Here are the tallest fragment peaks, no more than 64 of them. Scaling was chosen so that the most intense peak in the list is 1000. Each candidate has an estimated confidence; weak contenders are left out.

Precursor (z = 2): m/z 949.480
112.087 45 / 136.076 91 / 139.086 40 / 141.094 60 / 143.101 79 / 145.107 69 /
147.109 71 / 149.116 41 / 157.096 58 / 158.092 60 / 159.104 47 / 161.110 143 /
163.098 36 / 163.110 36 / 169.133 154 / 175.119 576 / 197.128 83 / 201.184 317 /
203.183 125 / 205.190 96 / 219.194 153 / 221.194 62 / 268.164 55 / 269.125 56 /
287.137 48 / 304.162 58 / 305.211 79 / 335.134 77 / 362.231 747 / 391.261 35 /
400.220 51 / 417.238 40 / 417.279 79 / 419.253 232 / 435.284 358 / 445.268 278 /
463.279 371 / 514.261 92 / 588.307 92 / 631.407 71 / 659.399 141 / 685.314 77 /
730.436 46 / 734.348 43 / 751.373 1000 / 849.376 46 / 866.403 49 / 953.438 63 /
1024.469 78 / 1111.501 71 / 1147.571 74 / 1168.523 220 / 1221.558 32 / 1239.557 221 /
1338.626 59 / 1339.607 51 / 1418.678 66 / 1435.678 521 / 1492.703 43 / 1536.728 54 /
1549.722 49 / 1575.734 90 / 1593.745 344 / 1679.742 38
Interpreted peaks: 112.09 (Imm-R-NH3), 136.08 (Imm-Y), 158.09 (y1-NH3), 169.13 (int PV-CO), 175.12 (y1), 197.13 (int PV), 268.16 (int PVA), 287.14 (y2-NH3), 304.16 (y2), 305.21 (intact tag), 335.13 (int YGN), 362.23 (b1), 400.22 (y3-NH3), 417.24 (y3), 435.28 (a2), 445.27 (b2-H2O), 463.28 (b2), 514.26 (y4-NH3), 588.31 (y5), 631.41 (a4), 659.40 (b4), 730.44 (b5), 734.35 (y6-NH3), 751.37 (y6), 849.38 (y7-NH3), 866.40 (y7), 953.44 (y8), 1024.47 (y9), 1111.50 (y10), 1147.57 (b10), 1168.52 (y11), 1221.56 (y12-H2O), 1239.56 (y12), 1338.63 (y13), 1418.68 (y14-NH3), 1435.68 (y14), 1536.73 (y15)
Interpretation: (itraq8)-GTPVAGSASDYGNLER
Estimated confidence: 0.99
PTMs: an iTRAQ 8-plex tag on the N-terminus
Backbone bonds with an ion: 14 of 15
Neutral mass: 1896.945 Da

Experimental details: Sample species: Phaeodactylum tricornutum. Sample details: material: cells. Proteins were digested with trypsin. Analysis was carried out on LTQ Orbitrap Velos.